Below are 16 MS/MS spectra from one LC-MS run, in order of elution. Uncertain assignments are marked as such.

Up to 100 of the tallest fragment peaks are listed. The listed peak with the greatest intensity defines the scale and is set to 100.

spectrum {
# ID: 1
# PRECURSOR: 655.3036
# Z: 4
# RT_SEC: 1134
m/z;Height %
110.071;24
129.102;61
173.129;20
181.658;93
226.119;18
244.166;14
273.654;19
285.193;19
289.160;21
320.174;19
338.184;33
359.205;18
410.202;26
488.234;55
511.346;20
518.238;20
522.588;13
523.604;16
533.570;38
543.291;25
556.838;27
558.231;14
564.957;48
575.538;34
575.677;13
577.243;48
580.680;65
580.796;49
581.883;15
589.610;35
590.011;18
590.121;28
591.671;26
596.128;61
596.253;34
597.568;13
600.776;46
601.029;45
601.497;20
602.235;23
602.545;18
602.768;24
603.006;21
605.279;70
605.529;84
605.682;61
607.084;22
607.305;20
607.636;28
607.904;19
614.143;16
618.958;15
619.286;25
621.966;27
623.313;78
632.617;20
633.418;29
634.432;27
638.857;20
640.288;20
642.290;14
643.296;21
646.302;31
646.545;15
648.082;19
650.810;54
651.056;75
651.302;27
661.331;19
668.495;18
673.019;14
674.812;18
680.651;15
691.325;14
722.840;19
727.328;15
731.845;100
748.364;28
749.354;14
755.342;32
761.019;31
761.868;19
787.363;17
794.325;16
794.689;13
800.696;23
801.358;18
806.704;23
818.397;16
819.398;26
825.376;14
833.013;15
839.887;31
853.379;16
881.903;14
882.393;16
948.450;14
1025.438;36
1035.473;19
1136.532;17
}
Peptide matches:
#1 SLHTNSN[+0.9840]GKSEPQTTSEASDKENR (highly likely)
#2 SLHTN[+0.9840]SNGKSEPQTTSEASDKENR (less likely)
Modified residues: deamidation on N7
Monoisotopic mass: 2617.1852 Da
Precursor mass error: +0.0 ppm
Observed mass: 2617.185 Da
Assignments, taking the likeliest candidate: Imm-H = 110.071; a2 = 173.129; y4^2 = 273.654; y2 = 289.160; b3-H2O = 320.174; b3 = 338.184; y7^2 = 410.202; y13^3 = 488.234; y9^2 = 518.238; y22^4 = 605.279; y22^4 isotope = 605.529; y11^2 = 619.286; y17^3 = 621.966; prec-H2O^4 = 650.810; prec-NH3^4 = 651.056; prec-NH3^4 isotope = 651.302; y5 = 661.331; y12-NH3^2 = 674.812; b13^2 = 691.325; y13-H2O^2 = 722.840; y20^3 = 727.328; y13^2 = 731.845; y6 = 748.364; b7 = 755.342; y21^3 = 761.019; y14-H2O^2 = 787.363; y22^3 = 806.704; y7 = 819.398; y15^2 = 839.887; y8 = 948.450; y9 = 1035.473; y10 = 1136.532

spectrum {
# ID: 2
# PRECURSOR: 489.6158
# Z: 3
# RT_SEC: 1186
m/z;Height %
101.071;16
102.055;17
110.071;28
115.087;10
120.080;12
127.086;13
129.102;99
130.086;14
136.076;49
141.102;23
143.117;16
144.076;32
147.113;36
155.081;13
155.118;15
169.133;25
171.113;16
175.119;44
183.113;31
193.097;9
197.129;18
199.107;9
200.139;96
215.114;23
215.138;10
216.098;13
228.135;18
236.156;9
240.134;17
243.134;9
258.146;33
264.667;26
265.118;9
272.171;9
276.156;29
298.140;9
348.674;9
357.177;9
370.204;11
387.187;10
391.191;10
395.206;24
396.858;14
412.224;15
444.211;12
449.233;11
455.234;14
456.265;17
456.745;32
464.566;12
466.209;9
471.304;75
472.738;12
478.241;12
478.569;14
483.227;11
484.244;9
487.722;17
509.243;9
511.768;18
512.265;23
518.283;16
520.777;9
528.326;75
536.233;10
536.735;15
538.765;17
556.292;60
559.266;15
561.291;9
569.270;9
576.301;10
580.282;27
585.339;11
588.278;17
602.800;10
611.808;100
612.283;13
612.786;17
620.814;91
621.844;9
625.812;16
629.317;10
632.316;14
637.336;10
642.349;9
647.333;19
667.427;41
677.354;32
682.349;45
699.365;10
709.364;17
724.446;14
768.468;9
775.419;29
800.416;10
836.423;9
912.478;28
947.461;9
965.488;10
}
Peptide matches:
#1 TPVSE[+57.0215]KTPVPAKR (less likely)
#2 TPVSEK[+57.0215]TPVPAKR (less likely)
Observed mass: 1465.826 Da
Assignments, taking the likeliest candidate: a2 = 171.113; y1 = 175.119; b2 = 199.107; y4^2 = 236.156; b8^2 = 449.233; y4 = 471.304; y10^2 = 585.339; y6 = 667.427; b6-NH3 = 682.349; b6 = 699.365; y7 = 768.468; b7 = 800.416

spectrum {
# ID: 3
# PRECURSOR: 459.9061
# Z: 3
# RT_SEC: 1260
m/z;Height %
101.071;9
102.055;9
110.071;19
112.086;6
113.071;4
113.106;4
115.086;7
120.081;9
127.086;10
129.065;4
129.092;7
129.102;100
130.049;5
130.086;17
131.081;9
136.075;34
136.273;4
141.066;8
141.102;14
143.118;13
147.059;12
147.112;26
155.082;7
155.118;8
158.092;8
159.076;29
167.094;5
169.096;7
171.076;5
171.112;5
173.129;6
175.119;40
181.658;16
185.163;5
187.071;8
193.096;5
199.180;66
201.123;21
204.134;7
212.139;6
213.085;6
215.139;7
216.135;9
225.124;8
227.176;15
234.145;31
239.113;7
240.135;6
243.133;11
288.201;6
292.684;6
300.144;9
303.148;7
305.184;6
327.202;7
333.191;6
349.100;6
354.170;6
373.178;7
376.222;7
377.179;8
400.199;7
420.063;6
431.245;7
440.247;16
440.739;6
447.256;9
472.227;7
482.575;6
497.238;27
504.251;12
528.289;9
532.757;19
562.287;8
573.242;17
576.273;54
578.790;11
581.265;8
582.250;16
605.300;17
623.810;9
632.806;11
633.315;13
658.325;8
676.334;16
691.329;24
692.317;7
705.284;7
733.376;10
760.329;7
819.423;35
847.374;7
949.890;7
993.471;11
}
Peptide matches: none found
Observed mass: 1376.696 Da

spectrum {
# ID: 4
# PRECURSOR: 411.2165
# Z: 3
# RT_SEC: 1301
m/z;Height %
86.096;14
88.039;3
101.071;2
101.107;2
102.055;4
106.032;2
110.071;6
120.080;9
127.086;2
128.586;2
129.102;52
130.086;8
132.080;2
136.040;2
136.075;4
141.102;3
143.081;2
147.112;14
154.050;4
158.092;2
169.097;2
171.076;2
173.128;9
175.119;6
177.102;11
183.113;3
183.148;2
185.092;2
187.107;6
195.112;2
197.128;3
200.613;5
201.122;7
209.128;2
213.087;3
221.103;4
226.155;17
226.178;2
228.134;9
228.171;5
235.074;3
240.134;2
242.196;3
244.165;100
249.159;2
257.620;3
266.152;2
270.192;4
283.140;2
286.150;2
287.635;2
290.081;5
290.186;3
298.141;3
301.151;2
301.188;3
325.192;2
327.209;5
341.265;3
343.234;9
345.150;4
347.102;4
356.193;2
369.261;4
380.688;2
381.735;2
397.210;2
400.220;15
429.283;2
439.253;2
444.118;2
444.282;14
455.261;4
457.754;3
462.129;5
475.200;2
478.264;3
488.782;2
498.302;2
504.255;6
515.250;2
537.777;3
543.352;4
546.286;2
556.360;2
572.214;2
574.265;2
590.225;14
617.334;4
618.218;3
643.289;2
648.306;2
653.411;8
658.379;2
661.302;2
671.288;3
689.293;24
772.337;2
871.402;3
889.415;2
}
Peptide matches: unidentified
Observed mass: 1230.628 Da

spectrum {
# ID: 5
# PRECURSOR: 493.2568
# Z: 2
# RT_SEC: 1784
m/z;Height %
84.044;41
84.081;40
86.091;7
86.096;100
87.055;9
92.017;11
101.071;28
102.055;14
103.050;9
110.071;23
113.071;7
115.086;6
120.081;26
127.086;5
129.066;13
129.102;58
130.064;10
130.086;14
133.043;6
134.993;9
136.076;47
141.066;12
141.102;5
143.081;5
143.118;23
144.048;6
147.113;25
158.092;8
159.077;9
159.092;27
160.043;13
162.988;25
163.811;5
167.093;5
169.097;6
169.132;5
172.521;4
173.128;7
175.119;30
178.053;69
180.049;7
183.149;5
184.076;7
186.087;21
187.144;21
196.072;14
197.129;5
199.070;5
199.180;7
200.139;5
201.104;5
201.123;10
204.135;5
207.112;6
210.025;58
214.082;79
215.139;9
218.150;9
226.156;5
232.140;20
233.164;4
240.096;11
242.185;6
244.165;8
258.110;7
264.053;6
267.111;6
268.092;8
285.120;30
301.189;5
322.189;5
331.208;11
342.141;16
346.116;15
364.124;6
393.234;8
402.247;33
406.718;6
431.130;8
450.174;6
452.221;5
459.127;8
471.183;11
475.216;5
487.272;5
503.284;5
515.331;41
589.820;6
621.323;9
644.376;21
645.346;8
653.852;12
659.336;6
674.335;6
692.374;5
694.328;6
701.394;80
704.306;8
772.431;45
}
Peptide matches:
#1 [+27.9949]-GQAGELAVGR (highly likely)
Modified residues: formylation on the N-terminus
Monoisotopic mass: 984.4989 Da
Precursor mass error: +0.2 ppm
Observed mass: 984.499 Da
Assignments: Imm-E-H2O = 84.044; Imm-L/I = 86.096; Imm-Q = 101.071; Imm-E = 102.055; y1-NH3 = 158.092; y1 = 175.119; a2 = 186.087; b2-H2O = 196.072; b2 = 214.082; y2 = 232.140; internal AGE-H2O = 240.096; internal AGE = 258.110; b3-H2O = 267.111; b3-NH3 = 268.092; b3 = 285.120; y3 = 331.208; b4 = 342.141; y4 = 402.247; b5 = 471.183; y5 = 515.331; y6 = 644.376; y7 = 701.394; y8 = 772.431

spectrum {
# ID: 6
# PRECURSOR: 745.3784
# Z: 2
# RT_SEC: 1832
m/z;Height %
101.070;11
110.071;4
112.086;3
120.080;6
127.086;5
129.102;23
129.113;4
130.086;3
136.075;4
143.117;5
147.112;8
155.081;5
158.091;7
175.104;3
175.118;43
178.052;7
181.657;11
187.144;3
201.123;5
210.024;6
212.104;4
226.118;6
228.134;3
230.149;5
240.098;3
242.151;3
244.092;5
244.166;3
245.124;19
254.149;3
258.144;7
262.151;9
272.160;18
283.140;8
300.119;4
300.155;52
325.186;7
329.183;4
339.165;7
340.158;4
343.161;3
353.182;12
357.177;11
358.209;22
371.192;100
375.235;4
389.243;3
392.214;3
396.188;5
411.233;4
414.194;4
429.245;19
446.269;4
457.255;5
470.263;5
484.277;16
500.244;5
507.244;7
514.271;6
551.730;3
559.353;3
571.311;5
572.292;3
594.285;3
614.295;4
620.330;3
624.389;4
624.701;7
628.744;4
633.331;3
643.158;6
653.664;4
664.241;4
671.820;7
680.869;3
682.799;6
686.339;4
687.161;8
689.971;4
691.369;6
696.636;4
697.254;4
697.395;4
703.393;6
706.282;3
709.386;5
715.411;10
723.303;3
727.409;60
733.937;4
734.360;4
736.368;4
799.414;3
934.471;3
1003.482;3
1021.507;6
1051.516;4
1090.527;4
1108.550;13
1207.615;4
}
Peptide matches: unassigned
Observed mass: 1488.742 Da

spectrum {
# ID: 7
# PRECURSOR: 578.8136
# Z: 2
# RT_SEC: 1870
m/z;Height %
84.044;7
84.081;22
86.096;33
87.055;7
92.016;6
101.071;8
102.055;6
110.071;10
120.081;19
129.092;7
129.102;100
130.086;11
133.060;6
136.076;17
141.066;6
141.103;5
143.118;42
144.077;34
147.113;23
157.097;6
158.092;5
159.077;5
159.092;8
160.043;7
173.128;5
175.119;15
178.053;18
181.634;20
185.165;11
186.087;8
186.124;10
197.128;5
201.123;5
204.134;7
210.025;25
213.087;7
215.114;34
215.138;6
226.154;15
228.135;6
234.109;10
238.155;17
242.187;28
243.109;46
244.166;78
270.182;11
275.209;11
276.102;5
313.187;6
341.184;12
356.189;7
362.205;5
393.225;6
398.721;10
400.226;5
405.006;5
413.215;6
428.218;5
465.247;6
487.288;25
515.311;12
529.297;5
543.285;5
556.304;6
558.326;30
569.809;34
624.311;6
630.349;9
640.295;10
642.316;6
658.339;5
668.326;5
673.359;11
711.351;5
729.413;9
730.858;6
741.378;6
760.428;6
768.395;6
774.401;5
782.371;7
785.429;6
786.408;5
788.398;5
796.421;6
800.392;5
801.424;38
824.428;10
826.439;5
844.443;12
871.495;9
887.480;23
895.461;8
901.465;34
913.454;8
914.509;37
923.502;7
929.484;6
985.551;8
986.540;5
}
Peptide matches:
#1 [+27.9949]-VKGDVDASLPK (highly likely)
Modified residues: formylation on the N-terminus
Monoisotopic mass: 1155.6136 Da
Precursor mass error: -0.8 ppm
Observed mass: 1155.613 Da
Assignments: Imm-K-NH3 = 84.081; Imm-L/I = 86.096; y1-H2O = 129.102; y1-NH3 = 130.086; y1 = 147.113; y2-H2O = 226.154; b2-H2O = 238.155; y2 = 244.166; b3 = 313.187; b4 = 428.218; y5 = 515.311; prec-H2O^2 = 569.809; b6-H2O = 624.311; y6 = 630.349; b6 = 642.316; y7 = 729.413; b8-H2O = 782.371; b8 = 800.392; y8-H2O = 826.439; y8 = 844.443; b9-H2O = 895.461; y9 = 901.465; b9 = 913.454

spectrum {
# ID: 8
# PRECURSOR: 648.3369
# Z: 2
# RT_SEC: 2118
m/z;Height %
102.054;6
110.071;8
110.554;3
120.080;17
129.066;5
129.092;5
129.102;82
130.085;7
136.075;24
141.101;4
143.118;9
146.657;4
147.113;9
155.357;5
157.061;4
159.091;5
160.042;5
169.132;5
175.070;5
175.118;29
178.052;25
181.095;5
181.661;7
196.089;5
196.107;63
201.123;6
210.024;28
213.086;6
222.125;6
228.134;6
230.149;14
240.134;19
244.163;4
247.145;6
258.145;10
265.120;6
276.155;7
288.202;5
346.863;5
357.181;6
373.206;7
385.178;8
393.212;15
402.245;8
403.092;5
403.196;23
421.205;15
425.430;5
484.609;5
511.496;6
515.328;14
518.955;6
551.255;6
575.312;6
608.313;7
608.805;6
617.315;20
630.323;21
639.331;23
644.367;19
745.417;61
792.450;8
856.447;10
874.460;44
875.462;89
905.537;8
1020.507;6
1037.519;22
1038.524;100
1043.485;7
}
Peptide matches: no peptide assigned
Observed mass: 1294.659 Da

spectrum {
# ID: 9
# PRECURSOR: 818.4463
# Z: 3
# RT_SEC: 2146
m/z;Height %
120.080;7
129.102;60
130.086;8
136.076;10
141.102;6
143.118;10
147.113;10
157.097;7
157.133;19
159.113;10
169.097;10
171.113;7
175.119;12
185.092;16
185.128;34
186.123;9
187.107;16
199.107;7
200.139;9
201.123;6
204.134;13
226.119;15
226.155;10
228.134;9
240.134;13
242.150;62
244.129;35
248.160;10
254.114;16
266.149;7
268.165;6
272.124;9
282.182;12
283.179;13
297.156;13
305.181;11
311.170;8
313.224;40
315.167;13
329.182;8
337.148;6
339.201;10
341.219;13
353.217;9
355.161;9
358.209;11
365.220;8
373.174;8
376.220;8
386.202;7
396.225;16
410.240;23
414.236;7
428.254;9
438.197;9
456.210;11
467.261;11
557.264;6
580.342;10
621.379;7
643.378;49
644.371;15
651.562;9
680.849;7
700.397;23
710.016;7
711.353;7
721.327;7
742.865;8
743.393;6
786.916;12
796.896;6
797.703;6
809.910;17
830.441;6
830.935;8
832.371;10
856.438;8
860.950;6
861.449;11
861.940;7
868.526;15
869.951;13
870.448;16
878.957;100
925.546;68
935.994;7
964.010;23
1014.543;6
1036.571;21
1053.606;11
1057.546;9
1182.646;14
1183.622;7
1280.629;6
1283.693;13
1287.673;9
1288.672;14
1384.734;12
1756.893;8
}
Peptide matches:
#1 LAGVSVGLPSSTTTEQPK[+57.0215]PAVQTK (more likely than not)
Observed mass: 2452.317 Da
Assignments: y1-H2O = 129.102; y1-NH3 = 130.086; internal PA-CO = 141.102; internal GL-CO = 143.118; y1 = 147.113; internal GV = 157.097; a2 = 157.133; internal VS-CO = 159.113; internal PA = 169.097; internal GL = 171.113; internal PS = 185.092; b2 = 185.128; internal VS = 187.107; internal VQ-CO = 200.139; internal QP = 226.119; internal VQ = 228.134; b3 = 242.150; internal GVS = 244.129; y2 = 248.160; internal PSS-H2O = 254.114; internal GLP = 268.165; internal PSS = 272.124; internal PK[+57.0215] = 283.179; internal VQT-H2O = 311.170; a4 = 313.224; internal AGVS = 315.167; internal VQT = 329.182; internal EQP-H2O = 337.148; b4 = 341.219; internal EQP = 355.161; y3-H2O = 358.209; internal PSST = 373.174; y3 = 376.220; internal PAVQ = 396.225; b5-H2O = 410.240; b5 = 428.254; internal TEQP = 456.210; y6 = 643.378; y13^2 = 743.393; y14^2 = 786.916; y16-H2O^2 = 869.951; y16-NH3^2 = 870.448; y16^2 = 878.957; y8 = 925.546; y18^2 = 964.010; y9-NH3 = 1036.571; y9 = 1053.606; y10 = 1182.646; y11 = 1283.693; y12 = 1384.734; y16 = 1756.893

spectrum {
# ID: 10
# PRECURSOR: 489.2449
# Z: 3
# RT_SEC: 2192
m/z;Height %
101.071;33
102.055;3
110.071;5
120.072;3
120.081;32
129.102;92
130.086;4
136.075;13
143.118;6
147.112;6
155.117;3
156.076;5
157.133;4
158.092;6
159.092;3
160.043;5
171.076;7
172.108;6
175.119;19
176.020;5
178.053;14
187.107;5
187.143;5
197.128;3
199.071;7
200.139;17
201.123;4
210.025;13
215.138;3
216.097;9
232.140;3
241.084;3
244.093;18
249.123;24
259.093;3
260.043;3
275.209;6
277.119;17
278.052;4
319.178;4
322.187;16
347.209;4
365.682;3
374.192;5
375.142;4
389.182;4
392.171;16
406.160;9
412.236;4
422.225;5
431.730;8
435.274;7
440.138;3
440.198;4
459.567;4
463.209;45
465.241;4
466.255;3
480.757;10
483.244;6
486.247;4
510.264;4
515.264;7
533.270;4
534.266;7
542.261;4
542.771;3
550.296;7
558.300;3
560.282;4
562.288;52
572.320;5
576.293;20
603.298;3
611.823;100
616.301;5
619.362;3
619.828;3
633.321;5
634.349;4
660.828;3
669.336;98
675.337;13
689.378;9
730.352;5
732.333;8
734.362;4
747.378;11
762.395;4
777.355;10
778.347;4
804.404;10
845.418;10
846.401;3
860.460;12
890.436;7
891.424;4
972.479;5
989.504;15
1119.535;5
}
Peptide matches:
#1 [+57.0215]-ADVYRDILAC[+57.0215]GR (highly likely)
Modified residues: carbamidomethylation on the N-terminus and carbamidomethylation on C10
Monoisotopic mass: 1464.7143 Da
Precursor mass error: -1.0 ppm
Observed mass: 1464.713 Da
Assignments: a1 = 101.071; Imm-Y = 136.075; y1-NH3 = 158.092; y1 = 175.119; a2 = 216.097; y2 = 232.140; b2 = 244.093; y3-NH3 = 375.142; b6^2 = 389.182; y3 = 392.171; y4 = 463.209; y8^2 = 480.757; prec-H2O^3 = 483.244; internal DVYR = 534.266; y9^2 = 562.288; y5 = 576.293; y10^2 = 611.823; y11-NH3^2 = 660.828; y11^2 = 669.336; y6 = 689.378; b6 = 777.355; y7 = 804.404; b7 = 890.436

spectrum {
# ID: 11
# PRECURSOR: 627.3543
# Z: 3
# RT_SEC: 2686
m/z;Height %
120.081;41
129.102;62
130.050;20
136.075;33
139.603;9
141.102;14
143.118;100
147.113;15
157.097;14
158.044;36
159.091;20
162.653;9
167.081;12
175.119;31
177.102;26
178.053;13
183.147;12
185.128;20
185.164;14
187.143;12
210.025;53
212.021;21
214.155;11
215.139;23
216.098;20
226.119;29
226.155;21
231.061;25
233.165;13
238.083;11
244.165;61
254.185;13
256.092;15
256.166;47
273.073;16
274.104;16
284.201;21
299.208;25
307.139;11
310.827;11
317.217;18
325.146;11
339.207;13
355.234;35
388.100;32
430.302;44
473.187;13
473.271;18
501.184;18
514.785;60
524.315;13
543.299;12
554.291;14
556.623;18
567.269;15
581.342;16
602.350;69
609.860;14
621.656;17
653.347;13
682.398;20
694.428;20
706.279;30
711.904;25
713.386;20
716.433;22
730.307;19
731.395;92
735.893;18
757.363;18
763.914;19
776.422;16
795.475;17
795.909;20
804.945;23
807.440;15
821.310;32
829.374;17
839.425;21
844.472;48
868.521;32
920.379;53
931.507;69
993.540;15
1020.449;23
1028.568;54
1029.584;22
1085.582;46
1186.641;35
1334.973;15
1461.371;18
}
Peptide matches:
#1 [+57.0215]-LKGPQITGPSLEGDLGLK (about even)
#2 LK[+57.0215]GPQITGPSLEGDLGLK (less likely)
Observed mass: 1879.041 Da
Assignments, taking the likeliest candidate: y1-H2O = 129.102; b2-H2O^2 = 141.102; a1 = 143.118; y1 = 147.113; b2 = 299.208; y3 = 317.217; b3-NH3 = 339.207; y4 = 430.302; y10^2 = 514.785; y11^2 = 543.299; b5 = 581.342; y6 = 602.350; b6 = 694.428; y7-H2O = 713.386; y7 = 731.395; b7 = 795.475; y8 = 844.472; y9 = 931.507; y10 = 1028.568; y11 = 1085.582; y12 = 1186.641

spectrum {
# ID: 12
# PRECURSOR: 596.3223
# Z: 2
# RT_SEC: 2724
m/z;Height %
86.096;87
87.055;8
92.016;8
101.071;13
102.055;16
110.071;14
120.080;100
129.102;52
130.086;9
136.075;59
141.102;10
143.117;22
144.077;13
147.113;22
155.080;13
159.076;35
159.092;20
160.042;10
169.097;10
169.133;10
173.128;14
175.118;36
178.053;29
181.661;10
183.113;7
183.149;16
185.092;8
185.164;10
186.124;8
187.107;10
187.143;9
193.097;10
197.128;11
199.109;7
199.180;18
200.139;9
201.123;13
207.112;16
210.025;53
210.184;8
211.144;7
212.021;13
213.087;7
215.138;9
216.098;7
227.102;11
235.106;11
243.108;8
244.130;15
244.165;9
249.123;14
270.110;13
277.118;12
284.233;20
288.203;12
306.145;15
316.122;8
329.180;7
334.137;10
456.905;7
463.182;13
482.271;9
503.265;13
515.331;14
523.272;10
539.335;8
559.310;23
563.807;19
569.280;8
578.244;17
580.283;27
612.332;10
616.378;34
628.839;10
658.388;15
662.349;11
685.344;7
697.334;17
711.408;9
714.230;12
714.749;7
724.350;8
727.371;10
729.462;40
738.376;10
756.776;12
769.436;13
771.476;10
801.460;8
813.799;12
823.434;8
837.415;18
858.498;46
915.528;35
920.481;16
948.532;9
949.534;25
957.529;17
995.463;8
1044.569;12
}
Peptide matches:
#1 FEE[+57.0215]LTNLIR (more likely than not)
#2 FE[+57.0215]ELTNLIR (less likely)
Observed mass: 1190.630 Da
Assignments, taking the likeliest candidate: Imm-L/I = 86.096; Imm-N = 87.055; Imm-E = 102.055; Imm-F = 120.080; y1 = 175.118; a2 = 249.123; b2 = 277.118; y2 = 288.203; internal LTN = 329.180; b3 = 463.182; y4 = 515.331; y5 = 616.378; y6 = 729.462; y7 = 915.528; y8 = 1044.569

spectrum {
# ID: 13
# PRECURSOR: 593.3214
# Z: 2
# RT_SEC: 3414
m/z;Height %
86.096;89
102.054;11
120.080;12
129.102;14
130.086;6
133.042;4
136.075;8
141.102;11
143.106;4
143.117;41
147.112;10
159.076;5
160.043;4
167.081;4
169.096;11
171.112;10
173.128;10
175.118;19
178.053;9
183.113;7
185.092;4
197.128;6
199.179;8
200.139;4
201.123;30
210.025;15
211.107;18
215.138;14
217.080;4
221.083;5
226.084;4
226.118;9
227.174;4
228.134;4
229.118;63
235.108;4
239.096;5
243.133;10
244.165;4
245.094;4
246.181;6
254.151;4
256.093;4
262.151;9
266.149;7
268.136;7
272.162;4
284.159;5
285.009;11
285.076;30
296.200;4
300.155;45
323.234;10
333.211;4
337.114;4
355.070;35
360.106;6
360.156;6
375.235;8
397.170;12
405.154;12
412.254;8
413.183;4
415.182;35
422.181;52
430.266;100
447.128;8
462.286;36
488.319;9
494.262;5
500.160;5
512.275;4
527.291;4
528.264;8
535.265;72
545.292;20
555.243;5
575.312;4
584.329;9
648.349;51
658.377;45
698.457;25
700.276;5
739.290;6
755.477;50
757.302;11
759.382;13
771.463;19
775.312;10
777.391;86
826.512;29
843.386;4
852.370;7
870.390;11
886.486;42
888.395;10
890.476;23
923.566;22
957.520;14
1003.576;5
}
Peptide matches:
#1 [+27.9949]-SLADILDPSVK (more likely than not)
#2 S[+27.9949]LADILDPSVK (less likely)
Observed mass: 1184.628 Da
Assignments, taking the likeliest candidate: Imm-L/I = 86.096; y1-H2O = 129.102; y1-NH3 = 130.086; y1 = 147.112; a2 = 201.123; b2-H2O = 211.107; b2 = 229.118; y2 = 246.181; internal PSV-H2O = 266.149; a3 = 272.162; internal PSV = 284.159; b3 = 300.155; y3 = 333.211; b4-H2O = 397.170; y4-H2O = 412.254; b4 = 415.182; y4 = 430.266; b5 = 528.264; y5 = 545.292; y6 = 658.377; y7 = 771.463; y8 = 886.486; y9 = 957.520

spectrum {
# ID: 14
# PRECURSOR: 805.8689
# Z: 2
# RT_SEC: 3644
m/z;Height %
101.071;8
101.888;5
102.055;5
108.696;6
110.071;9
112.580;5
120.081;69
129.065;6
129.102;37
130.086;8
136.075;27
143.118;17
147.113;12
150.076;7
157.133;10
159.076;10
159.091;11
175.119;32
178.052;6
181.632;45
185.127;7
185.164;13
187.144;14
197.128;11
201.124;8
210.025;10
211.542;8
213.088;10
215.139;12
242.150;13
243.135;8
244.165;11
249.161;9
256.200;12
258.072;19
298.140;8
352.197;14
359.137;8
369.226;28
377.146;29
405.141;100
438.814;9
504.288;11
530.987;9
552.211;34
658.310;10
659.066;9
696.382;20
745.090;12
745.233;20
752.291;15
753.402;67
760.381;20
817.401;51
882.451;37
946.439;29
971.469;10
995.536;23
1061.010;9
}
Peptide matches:
#1 [+27.9949]-NDFFLEGPFM[+15.9949]PPR (highly likely)
Modified residues: formylation on the N-terminus and oxidation on M10
Monoisotopic mass: 1609.7235 Da
Precursor mass error: -0.2 ppm
Observed mass: 1609.723 Da
Assignments: Imm-E = 102.055; Imm-F = 120.081; y1 = 175.119; b2 = 258.072; y3-NH3 = 352.197; y3 = 369.226; a3 = 377.146; b3 = 405.141; b4 = 552.211; y6-CH4SO = 696.382; y7-CH4SO = 753.402; y6 = 760.381; y7 = 817.401; y8-CH4SO = 882.451; y8 = 946.439; y9-CH4SO = 995.536

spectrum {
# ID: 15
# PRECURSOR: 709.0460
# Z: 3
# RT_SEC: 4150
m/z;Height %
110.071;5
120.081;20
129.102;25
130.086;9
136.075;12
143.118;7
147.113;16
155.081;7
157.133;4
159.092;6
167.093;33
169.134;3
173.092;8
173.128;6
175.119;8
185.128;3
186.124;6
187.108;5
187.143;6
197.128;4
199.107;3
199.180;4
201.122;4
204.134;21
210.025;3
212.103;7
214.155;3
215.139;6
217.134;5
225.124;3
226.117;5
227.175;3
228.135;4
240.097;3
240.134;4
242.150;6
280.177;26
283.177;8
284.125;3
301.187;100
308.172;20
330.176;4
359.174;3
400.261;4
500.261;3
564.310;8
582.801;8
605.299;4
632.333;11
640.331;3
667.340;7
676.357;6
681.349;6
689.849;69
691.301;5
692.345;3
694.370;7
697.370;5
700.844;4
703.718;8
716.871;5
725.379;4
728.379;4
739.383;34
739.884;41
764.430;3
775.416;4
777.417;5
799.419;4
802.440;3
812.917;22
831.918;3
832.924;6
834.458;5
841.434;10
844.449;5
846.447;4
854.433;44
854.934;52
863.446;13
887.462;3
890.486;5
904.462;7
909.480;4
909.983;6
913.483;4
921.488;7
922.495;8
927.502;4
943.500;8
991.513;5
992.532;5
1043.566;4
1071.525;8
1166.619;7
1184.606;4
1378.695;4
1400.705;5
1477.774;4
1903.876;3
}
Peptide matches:
#1 H[+57.0215]IQTLRDWGVDVFTVPGK (about even)
#2 [+57.0215]-HIQTLRDWGVDVFTVPGK (less likely)
Observed mass: 2124.116 Da
Assignments, taking the likeliest candidate: Imm-H = 110.071; Imm-F = 120.081; y1-H2O = 129.102; y1-NH3 = 130.086; y1 = 147.113; internal PG = 155.081; Imm-W = 159.092; a1 = 167.093; internal VP-CO = 169.134; internal TV-CO = 173.128; y2-H2O = 186.124; y2-NH3 = 187.108; internal TL-CO = 187.143; internal VP = 197.128; internal TV = 201.122; y2 = 204.134; internal TL = 215.139; y5-H2O^2 = 242.150; a2 = 280.177; y3-H2O = 283.177; y3 = 301.187; b2 = 308.172; y4 = 400.261; b9^2 = 582.801; b10^2 = 632.333; b11^2 = 689.849; b12^2 = 739.383; b12^2 isotope = 739.884; b13^2 = 812.917; y8-H2O = 844.449; b14-H2O^2 = 854.433; b14-NH3^2 = 854.934; b14^2 = 863.446; b7-NH3 = 904.462; y16^2 = 909.480; y16^2 isotope = 909.983; b7 = 921.488; b7 isotope = 922.495; b11 = 1378.695; b12 = 1477.774

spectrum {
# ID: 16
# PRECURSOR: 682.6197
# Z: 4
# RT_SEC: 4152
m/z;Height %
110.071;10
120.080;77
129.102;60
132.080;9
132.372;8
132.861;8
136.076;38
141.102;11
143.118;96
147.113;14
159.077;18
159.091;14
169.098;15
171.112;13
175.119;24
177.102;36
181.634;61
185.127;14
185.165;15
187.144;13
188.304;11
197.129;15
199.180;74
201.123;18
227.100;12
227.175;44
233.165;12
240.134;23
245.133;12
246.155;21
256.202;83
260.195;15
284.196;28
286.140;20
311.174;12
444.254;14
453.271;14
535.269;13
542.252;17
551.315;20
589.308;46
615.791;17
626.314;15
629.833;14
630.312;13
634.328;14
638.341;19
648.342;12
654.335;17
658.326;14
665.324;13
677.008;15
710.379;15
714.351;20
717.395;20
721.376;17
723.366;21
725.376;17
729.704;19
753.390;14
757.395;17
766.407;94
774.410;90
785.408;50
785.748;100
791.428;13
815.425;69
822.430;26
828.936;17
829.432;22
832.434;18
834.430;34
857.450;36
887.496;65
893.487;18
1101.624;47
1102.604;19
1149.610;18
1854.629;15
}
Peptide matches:
#1 [+57.0215]-IIFPAAEDKDQDLITIIGKEDAVR (less likely)
#2 IIFPAAEDKDQD[+57.0215]LITIIGKEDAVR (less likely)
#3 IIFPAAEDKD[+57.0215]QDLITIIGKEDAVR (less likely)
#4 IIFPAAED[+57.0215]KDQDLITIIGKEDAVR (less likely)
Observed mass: 2726.450 Da
Assignments, taking the likeliest candidate: Imm-F = 120.080; a1 = 143.118; b1 = 171.112; y1 = 175.119; internal PAA = 240.134; a2 = 256.202; b2 = 284.196; y5-H2O^2 = 286.140; y8^2 = 444.254; y10^2 = 551.315; b11-H2O^2 = 634.328; y19^3 = 710.379; y6 = 717.395; b13^2 = 757.395; y21^3 = 766.407; y7 = 774.410; y22^3 = 815.425; y8 = 887.496; y10 = 1101.624

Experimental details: Origin (species): Mus musculus. Conditions of this sample: material: keratinocytes; genotype: Cre-inducible TurboID-MAP3K1 transgenic. The sample was digested using trypsin. Instrument: Orbitrap Eclipse, HCD.